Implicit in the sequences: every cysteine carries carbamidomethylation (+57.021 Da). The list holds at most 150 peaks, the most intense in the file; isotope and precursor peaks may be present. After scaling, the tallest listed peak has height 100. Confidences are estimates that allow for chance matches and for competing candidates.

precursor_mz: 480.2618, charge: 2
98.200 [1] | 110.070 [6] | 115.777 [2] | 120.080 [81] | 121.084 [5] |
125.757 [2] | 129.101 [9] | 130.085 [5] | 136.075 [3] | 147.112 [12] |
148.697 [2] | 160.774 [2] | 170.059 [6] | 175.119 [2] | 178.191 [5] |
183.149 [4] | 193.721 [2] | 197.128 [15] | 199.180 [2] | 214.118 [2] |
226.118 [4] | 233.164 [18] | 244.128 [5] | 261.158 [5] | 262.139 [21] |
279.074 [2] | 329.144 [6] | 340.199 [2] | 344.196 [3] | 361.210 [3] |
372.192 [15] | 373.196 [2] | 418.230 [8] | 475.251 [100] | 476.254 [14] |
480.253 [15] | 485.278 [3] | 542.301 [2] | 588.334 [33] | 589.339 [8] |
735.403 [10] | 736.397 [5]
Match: [Gln->pyro-Glu]-QIFLGGVDK
Confidence: 0.99
Elemental formula: C45H70N10O13 | Theoretical neutral mass: 958.5124 Da | Explained intensity: 85% | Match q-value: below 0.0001 | Observed mass: 958.509 Da | Order taken from the database: Q1-I2
Assignments:
- 120.080: immonium F
- 121.084: immonium F 13C
- 129.101: y1-H2O
- 130.085: y1-NH3
- 147.112: y1
- 197.128: a2
- 214.118: GGV internal
- 233.164: IF-CO internal
- 244.128: y2-H2O
- 261.158: IF internal
- 262.139: y2
- 329.144: GGVD internal
- 344.196: a3
- 361.210: y3
- 372.192: b3
- 373.196: b3 13C
- 418.230: y4
- 475.251: y5
- 476.254: y5 13C
- 485.278: b4
- 542.301: b5
- 588.334: y6
- 589.339: y6 13C
- 735.403: y7

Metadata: The biological material was derived from Homo sapiens. Digestion was done with trypsin. Instrument used: Orbitrap Fusion Lumos.